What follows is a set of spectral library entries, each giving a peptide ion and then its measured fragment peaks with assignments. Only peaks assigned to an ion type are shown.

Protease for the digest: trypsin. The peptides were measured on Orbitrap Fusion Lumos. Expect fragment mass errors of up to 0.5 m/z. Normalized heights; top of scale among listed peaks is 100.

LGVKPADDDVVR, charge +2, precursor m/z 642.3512
<270.2, 2> [b3]
<373.3, 3> [y3]
<443.8, 3> [y8++]
<488.4, 3> [y4]
<508.0, 13> [y9++]
<586.1, 4> [y11++]
<603.3, 5> [y5]
<768.4, 3> [a8]
<789.4, 5> [y7]
<886.5, 100> [y8]
<911.6, 2> [b9]
<993.5, 9> [b10-NH3]
<1014.6, 8> [y9]
Posterior probability: 0.99

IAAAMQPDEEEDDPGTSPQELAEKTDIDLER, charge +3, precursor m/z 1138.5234
<256.1, 15> [b3]
<327.3, 10> [b4]
<417.3, 13> [y3]
<458.3, 7> [b5]
<532.4, 7> [y4]
<558.3, 6> [a6]
<582.2, 6> [y15+++]
<586.4, 9> [b6]
<645.5, 17> [y5]
<760.5, 11> [y6]
<861.5, 15> [y7]
<872.8, 12> [y15++ or y23+++]
<943.7, 9> [y25+++]
<989.6, 23> [y8]
<991.9, 17> [b19++]
<1000.4, 100> [y18++]
<1057.8, 14> [y19++]
<1113.2, 25> [b21++]
<1189.7, 35> [y10]
<1244.4, 12> [y22++]
<1302.7, 19> [y11]
<1308.7, 14> [y23++]
<1431.8, 12> [y12]
<1544.5, 13> [y27++]
<1656.9, 48> [y14]
<1743.9, 18> [y15]
<1981.1, 7> [y18-H2O]
Posterior probability: 0.99